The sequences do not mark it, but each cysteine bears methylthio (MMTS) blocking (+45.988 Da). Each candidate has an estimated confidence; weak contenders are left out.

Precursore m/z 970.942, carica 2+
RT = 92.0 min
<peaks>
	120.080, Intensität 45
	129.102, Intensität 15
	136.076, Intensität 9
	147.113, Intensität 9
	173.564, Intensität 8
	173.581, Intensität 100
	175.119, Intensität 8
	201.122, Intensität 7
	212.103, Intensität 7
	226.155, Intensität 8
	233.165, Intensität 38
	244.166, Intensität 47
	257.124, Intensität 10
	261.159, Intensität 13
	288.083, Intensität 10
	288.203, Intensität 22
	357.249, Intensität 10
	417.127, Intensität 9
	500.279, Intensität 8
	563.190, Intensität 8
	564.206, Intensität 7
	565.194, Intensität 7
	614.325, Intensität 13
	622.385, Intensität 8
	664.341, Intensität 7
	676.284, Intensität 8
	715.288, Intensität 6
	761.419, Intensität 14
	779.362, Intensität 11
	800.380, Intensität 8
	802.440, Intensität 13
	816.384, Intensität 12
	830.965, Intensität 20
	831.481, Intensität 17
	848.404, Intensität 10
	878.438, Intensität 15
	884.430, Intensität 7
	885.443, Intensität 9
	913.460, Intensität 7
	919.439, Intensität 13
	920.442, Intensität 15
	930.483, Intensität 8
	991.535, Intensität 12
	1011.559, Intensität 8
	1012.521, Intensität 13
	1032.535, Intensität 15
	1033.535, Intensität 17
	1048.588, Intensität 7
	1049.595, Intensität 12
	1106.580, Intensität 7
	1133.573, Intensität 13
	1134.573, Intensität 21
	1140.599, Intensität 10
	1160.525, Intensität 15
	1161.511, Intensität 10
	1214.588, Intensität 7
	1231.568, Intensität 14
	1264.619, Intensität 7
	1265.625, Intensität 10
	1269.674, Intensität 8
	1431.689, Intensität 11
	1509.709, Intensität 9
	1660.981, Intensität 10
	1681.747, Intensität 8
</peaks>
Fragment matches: y1 (147.113), y2 (244.166), y3 (357.249), y7 (848.404), y8 (919.439), y9 (1032.535), y10 (1133.573), y11 (1264.619), b2 (261.159), y1-H2O (129.102), y2-H2O (226.155), a2 (233.165), DGD internal (288.083), DGDE internal (417.127), Imm-F (120.080), y9 isotope (1033.535), y11 isotope (1265.625)
Likeliest peptide: FLDGDEMTLADCNLLPK - 0.99
Backbone bonds with an ion: 9 of 16 | Protein match: Chloride intracellular channel protein 4 (Clic4, Q9QYB1) | Residues: 178-194 | Measured neutral mass: 1939.869 Da | Order not fixed by the main ion series: F1-L2, D3-E6, D11-L14

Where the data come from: Material from Mus musculus was analysed. The sample: material: lacrimal gland; strain: NOR/LtJ (NOD-derived); health: Sjögren's disease model (dry eye); time: 38 weeks of age; extract: urea lysate, S-Trap tryptic digest. The proteins had been digested by trypsin. MS2 spectra: HCD, acquired on Orbitrap Fusion ETD.